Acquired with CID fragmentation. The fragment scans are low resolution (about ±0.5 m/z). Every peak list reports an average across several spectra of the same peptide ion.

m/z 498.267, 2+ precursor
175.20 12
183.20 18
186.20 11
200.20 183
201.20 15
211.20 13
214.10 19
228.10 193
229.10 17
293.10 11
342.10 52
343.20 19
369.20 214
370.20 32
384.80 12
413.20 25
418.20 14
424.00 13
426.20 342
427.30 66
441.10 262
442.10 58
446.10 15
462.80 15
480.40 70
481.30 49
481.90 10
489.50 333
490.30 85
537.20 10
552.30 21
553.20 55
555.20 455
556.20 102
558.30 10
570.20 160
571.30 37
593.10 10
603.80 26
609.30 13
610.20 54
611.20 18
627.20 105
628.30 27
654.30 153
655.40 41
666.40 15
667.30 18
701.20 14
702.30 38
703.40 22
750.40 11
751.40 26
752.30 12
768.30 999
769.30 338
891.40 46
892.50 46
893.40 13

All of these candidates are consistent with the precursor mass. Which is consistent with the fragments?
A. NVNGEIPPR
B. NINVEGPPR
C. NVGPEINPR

Answer: B

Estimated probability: 0.99
Interpreted peaks: 200.20: a2, 228.10: b2, 342.10: b3, 369.20: y3, 370.20: y3 M+1, 413.20: a4, 426.20: y4, 427.30: y4 M+1, 441.10: b4, 442.10: b4 M+1, 489.50: precursor-H2O 2+, 552.30: b5-H2O, 553.20: b5-NH3, 555.20: y5, 556.20: y5 M+1, 570.20: b5, 571.30: b5 M+1, 610.20: b6-NH3, 611.20: b6-NH3 M+1, 627.20: b6, 628.30: b6 M+1, 654.30: y6, 655.40: y6 M+1, 751.40: y7-NH3, 752.30: y7-NH3 M+1, 768.30: y7, 769.30: y7 M+1